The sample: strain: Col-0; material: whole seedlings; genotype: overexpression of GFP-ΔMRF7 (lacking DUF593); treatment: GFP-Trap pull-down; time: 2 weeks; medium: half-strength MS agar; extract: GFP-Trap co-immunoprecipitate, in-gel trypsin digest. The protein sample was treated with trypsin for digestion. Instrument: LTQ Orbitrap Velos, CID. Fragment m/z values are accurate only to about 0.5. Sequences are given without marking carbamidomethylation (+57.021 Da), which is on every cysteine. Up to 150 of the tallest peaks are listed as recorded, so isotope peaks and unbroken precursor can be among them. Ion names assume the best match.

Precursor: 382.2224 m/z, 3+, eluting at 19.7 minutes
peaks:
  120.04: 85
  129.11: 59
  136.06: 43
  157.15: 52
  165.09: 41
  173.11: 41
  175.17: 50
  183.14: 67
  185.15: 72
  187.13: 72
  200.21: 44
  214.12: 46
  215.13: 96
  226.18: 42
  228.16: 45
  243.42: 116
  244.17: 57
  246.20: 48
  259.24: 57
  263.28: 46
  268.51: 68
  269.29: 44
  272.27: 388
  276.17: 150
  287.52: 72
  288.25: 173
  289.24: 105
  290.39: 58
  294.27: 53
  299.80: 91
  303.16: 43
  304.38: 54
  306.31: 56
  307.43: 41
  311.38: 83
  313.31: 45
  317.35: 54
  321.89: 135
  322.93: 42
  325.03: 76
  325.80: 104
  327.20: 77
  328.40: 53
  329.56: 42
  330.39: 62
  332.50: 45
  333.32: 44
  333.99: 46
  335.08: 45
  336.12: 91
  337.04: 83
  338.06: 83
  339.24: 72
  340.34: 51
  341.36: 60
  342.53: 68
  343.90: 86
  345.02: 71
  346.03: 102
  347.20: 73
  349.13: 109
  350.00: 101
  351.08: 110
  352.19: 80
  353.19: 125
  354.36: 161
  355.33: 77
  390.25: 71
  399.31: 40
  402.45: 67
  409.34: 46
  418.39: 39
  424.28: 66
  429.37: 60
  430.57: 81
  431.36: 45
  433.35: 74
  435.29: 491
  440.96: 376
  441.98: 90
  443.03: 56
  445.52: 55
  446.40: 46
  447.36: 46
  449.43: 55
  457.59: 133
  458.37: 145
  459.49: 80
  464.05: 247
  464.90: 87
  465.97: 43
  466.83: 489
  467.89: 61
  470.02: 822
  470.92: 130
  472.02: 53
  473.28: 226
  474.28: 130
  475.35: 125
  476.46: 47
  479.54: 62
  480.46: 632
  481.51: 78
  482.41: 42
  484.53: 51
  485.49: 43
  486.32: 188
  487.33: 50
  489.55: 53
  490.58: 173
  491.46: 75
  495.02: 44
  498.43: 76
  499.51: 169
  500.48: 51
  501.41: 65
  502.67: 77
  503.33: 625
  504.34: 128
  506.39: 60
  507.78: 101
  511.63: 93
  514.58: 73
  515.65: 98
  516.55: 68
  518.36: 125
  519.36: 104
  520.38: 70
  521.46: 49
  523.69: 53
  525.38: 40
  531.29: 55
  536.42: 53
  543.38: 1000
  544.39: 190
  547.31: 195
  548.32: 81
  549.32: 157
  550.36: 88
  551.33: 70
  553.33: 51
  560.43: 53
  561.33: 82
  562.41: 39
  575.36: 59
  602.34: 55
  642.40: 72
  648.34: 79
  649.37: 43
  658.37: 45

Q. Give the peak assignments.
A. 543.38 = y6, 272.27 = y6++, 321.89 = y7++, 435.29 = y9++, 499.51 = y10++, 276.17 = b2, 390.25 = b3, 503.33 = b4, 602.34 = b5, 486.32 = y5 or b4-NH3, 504.34 = b4 iso1, 544.39 = y6 iso1

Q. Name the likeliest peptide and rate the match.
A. {"FQNLVGGGKPK": 0.99}

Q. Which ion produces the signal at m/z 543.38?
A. At m/z 543.38: y6, corresponding to the last 6 residues (GGGKPK), charge 1+.

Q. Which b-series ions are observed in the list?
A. b2, b3, b4 and b5.